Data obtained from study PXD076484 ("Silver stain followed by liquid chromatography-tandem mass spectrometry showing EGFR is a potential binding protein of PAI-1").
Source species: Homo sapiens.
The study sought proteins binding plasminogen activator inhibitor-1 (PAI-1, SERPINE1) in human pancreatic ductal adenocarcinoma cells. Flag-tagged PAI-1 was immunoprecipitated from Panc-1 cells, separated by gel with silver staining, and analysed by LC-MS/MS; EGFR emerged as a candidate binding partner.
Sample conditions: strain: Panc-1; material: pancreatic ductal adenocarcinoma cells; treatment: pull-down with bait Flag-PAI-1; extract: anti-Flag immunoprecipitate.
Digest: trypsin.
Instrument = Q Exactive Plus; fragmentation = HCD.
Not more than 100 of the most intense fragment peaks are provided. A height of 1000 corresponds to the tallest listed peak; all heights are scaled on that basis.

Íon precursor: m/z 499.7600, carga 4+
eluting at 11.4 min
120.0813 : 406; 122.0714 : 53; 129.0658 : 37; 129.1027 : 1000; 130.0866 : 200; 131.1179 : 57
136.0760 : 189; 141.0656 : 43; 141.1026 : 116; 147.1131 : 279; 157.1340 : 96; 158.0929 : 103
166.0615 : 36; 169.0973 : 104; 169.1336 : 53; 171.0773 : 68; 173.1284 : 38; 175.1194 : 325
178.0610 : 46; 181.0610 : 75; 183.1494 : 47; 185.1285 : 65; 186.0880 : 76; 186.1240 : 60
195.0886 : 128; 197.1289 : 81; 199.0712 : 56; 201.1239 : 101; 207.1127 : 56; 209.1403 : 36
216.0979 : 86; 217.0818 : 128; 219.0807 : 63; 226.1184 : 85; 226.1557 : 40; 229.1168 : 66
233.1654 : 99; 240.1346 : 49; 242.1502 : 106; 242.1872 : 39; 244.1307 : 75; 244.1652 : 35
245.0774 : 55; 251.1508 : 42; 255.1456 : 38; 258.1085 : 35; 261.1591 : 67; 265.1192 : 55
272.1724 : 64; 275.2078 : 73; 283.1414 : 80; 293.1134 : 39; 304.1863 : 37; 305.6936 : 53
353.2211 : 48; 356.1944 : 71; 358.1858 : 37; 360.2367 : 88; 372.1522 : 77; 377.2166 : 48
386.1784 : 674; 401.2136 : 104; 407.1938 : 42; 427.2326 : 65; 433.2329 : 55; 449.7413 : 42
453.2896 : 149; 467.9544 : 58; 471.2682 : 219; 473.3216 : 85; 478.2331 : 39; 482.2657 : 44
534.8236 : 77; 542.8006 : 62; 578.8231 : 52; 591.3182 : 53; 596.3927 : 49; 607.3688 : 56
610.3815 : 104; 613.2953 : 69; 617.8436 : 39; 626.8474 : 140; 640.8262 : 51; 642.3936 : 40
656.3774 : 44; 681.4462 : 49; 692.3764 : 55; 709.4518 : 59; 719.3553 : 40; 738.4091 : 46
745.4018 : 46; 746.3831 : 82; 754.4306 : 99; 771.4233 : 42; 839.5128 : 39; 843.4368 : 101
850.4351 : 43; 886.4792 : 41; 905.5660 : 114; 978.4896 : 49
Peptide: LQNAADMPANMDKHALKK
Conf.: 90%
PTMs: none | Elemental formula: C84H142N26O26S2 | Monoisotopic mass: 1995.0030 Da | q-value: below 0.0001 | Source protein: Cytosolic purine 5'-nucleotidase (NT5C2, P49902) | Position in protein: 9-26 | Observed mass: 1995.011 Da | Residues whose order the peaks leave open: L1-Q2, A5-D6, P8-A9, N10-M11, D12-K13, H14-L16
Fragment matches: 147.1131 y1; 275.2078 y2; 596.3927 y5; 839.5128 y7; 542.8006 y9++; 626.8474 y11++; 692.3764 y12++; 242.1502 b2; 356.1944 b3; 427.2326 b4; 613.2953 b6; 129.1027 y1-H2O; 130.0866 y1-NH3; 617.8436 y11-H2O++